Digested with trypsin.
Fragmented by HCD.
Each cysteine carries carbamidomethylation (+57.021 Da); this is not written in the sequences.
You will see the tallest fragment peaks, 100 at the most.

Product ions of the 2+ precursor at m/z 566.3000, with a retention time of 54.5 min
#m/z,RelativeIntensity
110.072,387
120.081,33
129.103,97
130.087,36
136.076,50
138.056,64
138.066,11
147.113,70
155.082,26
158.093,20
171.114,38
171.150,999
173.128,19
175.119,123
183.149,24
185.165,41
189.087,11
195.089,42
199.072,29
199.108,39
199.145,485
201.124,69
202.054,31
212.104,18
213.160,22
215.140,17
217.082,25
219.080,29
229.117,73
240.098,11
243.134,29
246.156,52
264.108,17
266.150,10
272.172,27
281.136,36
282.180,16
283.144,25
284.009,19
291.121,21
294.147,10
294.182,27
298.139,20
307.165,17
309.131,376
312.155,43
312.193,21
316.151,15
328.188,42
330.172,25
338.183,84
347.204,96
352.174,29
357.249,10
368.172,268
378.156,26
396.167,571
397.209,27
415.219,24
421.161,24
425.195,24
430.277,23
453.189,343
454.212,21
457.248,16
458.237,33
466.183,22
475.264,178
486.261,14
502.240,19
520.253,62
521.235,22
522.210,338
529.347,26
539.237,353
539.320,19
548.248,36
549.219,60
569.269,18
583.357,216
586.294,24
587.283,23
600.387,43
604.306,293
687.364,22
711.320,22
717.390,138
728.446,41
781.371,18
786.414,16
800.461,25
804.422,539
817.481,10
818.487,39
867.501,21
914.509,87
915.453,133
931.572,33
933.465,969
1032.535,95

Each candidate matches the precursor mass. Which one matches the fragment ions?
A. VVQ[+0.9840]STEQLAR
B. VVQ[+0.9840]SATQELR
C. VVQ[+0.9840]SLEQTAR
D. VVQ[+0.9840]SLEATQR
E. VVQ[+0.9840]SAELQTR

The peptide is VVQ[+0.9840]SLEQTAR (C).

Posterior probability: 90%
Identified fragments: 175.12 = y1, 246.16 = y2, 347.20 = y3, 475.26 = y4, 604.31 = y5, 717.39 = y6, 804.42 = y7, 933.47 = y8, 1032.54 = y9, 199.15 = b2, 328.19 = b3, 415.22 = b4, 158.09 = y1-NH3, 457.25 = y4-H2O, 458.24 = y4-NH3, 586.29 = y5-H2O, 587.28 = y5-NH3, 294.15 = y5-NH3++, 786.41 = y7-H2O, 915.45 = y8-H2O, 397.21 = b4-H2O, 171.15 = a2, 173.13 = int(SL-CO), 189.09 = int(Q[+0.9840]S-CO), 199.07 = int(Q[+0.9840]S-H2O), 201.12 = int(SL), 215.14 = int(LE-CO), 217.08 = int(Q[+0.9840]S), 229.12 = int(VQ[+0.9840]), 243.13 = int(LE), 298.14 = int(VQ[+0.9840]S-H2O), 316.15 = int(VQ[+0.9840]S)